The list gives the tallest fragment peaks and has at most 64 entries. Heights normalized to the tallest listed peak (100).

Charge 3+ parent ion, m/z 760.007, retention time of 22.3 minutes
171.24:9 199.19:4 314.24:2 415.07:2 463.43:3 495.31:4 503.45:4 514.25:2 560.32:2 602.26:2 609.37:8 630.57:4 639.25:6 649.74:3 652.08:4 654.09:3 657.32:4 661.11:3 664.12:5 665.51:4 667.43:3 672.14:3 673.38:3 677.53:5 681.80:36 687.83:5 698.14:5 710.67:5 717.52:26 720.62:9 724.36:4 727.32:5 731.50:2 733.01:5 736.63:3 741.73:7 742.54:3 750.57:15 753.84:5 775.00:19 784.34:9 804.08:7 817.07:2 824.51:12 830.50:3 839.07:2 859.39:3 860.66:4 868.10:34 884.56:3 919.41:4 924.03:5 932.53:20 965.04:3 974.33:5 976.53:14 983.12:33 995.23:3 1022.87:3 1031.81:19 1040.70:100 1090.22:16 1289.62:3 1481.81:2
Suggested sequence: VVDTESVDSEPDRPC[Carbamidomethyl]EC[Carbamidomethyl]RK (99%)
Mods: carbamidomethylation on C15 and carbamidomethylation on C17; Calculated monoisotopic mass: 2277.0002 Da; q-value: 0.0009; Measured neutral mass: 2276.999 Da; Residues whose order the peaks leave open: S9-E10, P11-D12, R13-E16, C17-K19
Matched peaks:
ion	m/z
y17^2+	1040.70
y14^2+	868.10
y16^2+	983.12
y11^2+	717.52
y15^2+ or b9	932.53
y17-H2O^2+ or y17-NH3^2+	1031.81
y12^2+	775.00
y18^2+	1090.22
y13^2+	824.51
a2	171.24
y9^2+	609.37
b2	199.19
y7^2+	503.45
y3	463.43
b4	415.07
b3	314.24

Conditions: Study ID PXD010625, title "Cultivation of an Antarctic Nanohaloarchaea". Conditions of this sample: run type: fraction series; organism: Candidatus Nanohaloarchaeum antarcticus with Halorubrum lacusprofundi (enrichment co-culture); material: cells (whole cell protein extract); extract: SDS-PAGE gel slice, in-gel trypsin digest; fraction: gel slice below 52 kDa. The protein sample was treated with trypsin for digestion. Acquisition was done on Orbitrap Fusion Lumos. Fragments were measured at unit resolution, so match them within 0.5 m/z.